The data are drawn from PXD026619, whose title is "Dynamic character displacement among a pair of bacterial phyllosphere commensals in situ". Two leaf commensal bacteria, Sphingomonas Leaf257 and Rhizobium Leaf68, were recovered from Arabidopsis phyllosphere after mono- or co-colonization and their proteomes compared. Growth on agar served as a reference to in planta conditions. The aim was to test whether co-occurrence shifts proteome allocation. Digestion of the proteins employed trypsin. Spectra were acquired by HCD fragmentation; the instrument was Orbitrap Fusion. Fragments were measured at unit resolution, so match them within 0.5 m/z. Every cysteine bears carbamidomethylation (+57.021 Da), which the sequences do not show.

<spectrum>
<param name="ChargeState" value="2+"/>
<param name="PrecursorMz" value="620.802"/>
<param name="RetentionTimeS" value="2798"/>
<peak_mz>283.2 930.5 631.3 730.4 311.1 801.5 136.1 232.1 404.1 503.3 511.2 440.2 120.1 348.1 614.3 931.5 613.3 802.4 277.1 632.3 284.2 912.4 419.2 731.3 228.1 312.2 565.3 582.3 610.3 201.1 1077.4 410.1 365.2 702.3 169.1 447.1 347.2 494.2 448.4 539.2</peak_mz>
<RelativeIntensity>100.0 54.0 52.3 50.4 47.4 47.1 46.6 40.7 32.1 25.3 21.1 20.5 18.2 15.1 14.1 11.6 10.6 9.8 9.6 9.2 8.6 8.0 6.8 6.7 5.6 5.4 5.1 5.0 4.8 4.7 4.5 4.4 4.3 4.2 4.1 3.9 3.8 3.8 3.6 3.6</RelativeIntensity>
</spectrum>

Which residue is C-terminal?
Residue: arginine (R).

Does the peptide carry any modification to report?
None.

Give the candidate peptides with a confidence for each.
YFEAVQVGDGR
Reliability: 0.99

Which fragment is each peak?
120.1 → imm F
232.1 → y2
283.2 → a2
311.1 → b2
347.2 → y3
404.1 → y4
440.2 → b3
494.2 → b4-17
503.3 → y5
511.2 → b4
539.2 → y10^2
582.3 → a5
610.3 → b5
613.3 → y6-18
614.3 → y6-17
631.3 → y6
632.3 → y6 M+1
730.4 → y7
731.3 → y7 M+1
801.5 → y8
802.4 → y8 M+1
912.4 → y9-18
930.5 → y9
931.5 → y9 M+1
1077.4 → y10

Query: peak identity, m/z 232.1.
The peak at m/z 232.1 is the ion y2, which here means the last 2 residues (GR), charge 1+.